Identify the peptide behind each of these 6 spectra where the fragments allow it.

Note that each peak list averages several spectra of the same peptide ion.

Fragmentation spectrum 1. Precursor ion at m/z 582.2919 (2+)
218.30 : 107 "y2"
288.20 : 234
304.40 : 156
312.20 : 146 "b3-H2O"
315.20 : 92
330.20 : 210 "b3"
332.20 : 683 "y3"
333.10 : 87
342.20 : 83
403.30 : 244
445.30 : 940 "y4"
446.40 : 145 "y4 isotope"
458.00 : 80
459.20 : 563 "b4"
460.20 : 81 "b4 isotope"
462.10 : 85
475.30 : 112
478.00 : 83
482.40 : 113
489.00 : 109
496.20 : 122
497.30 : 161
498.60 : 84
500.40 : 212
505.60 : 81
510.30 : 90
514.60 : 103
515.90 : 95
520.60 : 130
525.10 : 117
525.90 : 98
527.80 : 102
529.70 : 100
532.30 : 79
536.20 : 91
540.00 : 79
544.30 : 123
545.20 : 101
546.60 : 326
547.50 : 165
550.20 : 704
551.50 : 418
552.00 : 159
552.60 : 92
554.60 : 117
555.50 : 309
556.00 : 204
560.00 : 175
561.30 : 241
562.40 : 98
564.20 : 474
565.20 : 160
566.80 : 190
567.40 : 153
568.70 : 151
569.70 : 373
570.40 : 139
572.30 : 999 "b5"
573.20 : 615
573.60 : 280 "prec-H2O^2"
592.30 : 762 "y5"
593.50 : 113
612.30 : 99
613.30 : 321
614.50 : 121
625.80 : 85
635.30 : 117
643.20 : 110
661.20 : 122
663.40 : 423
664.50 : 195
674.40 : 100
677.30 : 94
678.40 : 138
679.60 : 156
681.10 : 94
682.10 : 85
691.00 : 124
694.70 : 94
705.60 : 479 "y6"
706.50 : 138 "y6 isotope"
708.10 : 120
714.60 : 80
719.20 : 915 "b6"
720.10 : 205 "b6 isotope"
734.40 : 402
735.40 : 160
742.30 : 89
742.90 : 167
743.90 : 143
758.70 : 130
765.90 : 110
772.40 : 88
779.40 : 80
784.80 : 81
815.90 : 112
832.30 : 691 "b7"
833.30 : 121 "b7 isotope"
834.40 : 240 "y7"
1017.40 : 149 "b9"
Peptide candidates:
  C[+39.9949]SVELFLNAK: 99%
Modified residues: cyclised carbamidomethylation on C1
Matched intensity: 38%
Bond coverage: 7 of 9
Stretches of unproven order: C1-V3

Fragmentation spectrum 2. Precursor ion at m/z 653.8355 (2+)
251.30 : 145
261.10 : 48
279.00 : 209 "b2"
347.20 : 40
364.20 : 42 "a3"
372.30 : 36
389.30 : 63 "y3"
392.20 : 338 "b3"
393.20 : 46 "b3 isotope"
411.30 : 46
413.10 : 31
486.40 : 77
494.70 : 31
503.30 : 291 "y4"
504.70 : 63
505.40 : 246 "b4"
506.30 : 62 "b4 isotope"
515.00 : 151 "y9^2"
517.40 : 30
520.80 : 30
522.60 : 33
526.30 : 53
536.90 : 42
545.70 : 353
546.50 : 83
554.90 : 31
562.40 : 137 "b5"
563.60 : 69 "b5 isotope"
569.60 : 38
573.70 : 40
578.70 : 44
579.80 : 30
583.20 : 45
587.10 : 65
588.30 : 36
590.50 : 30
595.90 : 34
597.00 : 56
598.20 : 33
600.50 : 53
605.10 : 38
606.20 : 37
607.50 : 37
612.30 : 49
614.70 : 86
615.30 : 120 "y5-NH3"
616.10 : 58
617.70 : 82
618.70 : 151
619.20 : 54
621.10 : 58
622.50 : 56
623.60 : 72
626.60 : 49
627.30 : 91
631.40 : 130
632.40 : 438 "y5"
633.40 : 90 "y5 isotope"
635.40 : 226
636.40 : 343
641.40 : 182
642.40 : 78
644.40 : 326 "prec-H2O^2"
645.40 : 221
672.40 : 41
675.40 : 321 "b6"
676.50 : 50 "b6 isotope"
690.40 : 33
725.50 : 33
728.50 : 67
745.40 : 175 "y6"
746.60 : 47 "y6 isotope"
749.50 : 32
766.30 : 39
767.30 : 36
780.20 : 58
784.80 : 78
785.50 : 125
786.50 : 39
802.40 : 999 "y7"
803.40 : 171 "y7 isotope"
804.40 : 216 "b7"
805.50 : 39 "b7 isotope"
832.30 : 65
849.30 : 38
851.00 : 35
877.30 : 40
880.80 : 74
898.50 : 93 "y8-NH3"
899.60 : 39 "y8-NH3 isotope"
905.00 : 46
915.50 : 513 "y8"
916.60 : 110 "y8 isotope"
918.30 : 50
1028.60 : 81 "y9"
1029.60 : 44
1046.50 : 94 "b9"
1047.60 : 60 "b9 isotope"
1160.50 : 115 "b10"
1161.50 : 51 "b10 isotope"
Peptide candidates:
  DYILGLENQNK: 99%
Modified residues: none
Matched intensity: 55%
Bond coverage: 9 of 10
Stretches of unproven order: D1-Y2

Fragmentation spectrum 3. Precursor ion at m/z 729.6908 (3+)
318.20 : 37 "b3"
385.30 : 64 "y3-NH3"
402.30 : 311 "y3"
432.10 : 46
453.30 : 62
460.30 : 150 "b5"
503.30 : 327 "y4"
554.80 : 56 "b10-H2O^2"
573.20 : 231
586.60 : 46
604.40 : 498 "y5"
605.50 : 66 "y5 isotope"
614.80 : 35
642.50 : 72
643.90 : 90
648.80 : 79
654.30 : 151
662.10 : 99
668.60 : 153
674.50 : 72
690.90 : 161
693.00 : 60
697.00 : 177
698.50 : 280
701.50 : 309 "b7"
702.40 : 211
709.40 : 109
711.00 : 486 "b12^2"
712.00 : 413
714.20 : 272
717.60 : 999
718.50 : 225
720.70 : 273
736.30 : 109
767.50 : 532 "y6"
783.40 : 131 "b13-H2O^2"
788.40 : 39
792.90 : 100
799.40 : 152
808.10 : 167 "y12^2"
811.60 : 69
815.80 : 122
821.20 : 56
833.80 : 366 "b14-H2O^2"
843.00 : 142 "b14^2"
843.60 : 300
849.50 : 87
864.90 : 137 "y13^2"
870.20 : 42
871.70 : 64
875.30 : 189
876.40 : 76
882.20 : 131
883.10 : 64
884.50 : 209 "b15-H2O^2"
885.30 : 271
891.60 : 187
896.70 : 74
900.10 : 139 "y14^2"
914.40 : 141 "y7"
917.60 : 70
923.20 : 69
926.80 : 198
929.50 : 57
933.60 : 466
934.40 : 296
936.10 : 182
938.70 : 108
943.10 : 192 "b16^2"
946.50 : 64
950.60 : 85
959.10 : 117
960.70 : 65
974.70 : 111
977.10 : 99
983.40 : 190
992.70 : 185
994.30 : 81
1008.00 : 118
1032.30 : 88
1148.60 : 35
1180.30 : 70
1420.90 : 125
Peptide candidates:
  GM[+15.9949]LAALQYFDFFYTTVQR: 99%
Modified residues: oxidation on M2
Matched intensity: 32%
Bond coverage: 11 of 17
Stretches of unproven order: G1-L3, Y8-F11, Q17-R18

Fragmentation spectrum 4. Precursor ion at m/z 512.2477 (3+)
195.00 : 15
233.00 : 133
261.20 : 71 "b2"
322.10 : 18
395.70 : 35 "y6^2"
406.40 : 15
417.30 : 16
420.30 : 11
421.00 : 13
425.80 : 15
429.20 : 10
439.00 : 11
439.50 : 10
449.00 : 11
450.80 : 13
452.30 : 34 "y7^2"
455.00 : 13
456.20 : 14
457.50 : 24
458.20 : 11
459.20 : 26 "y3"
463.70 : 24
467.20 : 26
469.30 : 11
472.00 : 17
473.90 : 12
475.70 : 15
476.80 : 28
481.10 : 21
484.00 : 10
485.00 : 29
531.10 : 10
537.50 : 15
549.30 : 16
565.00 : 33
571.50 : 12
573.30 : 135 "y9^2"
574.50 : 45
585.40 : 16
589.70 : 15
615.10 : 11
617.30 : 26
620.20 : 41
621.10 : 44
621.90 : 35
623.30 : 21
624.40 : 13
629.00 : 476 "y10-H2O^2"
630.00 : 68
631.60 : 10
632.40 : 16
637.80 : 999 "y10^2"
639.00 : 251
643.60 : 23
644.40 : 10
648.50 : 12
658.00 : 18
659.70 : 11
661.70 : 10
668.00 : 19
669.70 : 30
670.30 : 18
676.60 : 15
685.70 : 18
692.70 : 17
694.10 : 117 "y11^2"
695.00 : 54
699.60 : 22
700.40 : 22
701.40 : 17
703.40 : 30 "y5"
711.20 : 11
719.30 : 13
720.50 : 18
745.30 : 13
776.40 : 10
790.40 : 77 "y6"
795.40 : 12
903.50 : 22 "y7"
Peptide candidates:
  FLENQISEDHFR: 99%
Modified residues: none
Matched intensity: 55%
Bond coverage: 7 of 11
Stretches of unproven order: N4-Q5, E8-D9, H10-R12

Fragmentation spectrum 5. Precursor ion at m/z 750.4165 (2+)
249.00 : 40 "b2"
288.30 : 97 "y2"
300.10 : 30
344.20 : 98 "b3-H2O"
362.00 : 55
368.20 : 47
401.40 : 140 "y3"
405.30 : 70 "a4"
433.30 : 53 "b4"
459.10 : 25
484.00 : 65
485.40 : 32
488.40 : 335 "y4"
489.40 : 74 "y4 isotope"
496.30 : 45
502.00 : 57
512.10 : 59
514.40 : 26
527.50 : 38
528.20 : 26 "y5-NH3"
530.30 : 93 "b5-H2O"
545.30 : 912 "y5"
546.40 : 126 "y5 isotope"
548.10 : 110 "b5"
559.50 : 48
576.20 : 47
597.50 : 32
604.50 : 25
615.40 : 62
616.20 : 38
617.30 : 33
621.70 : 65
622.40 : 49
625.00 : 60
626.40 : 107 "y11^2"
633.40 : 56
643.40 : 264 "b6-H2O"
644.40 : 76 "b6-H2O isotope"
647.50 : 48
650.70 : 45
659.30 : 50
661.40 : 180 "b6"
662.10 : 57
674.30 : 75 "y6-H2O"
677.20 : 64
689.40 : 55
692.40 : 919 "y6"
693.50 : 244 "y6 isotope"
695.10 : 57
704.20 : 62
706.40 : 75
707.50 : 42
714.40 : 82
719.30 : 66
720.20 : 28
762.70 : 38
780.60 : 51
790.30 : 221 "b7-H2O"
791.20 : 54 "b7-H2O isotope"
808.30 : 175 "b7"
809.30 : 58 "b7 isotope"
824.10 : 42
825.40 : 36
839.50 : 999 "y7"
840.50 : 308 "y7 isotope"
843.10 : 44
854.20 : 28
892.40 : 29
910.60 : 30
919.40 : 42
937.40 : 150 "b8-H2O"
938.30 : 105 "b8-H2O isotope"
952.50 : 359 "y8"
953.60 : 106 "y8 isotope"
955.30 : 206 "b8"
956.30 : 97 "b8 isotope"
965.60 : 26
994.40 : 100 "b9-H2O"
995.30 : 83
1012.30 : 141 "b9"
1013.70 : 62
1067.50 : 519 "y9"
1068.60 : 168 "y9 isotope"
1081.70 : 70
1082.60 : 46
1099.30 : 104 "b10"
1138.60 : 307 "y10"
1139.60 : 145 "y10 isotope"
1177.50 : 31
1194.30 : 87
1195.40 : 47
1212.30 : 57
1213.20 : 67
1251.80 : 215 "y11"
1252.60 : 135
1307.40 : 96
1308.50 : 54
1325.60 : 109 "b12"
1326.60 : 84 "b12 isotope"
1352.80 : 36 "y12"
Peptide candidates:
  FTLADLFFGSLLR: 99%
Modified residues: none
Matched intensity: 75%
Bond coverage: 12 of 12
Stretches of unproven order: none

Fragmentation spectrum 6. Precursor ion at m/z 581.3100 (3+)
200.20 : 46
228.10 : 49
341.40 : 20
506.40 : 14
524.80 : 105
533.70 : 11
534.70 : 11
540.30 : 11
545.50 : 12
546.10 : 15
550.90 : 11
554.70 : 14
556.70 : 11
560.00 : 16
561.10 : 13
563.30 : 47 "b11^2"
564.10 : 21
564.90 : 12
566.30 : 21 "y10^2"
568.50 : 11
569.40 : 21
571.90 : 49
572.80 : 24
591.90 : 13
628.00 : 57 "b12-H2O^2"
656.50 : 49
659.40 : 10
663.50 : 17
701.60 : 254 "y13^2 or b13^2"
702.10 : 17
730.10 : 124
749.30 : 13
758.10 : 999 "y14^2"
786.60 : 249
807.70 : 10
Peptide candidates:
  IINGNVSLSINM[+15.9949]EPPK: 60%
  none of these: 40%

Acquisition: Source organism: Schizosaccharomyces pombe. The fragmentation method was CID. The fragment scans are low resolution (about ±0.5 m/z).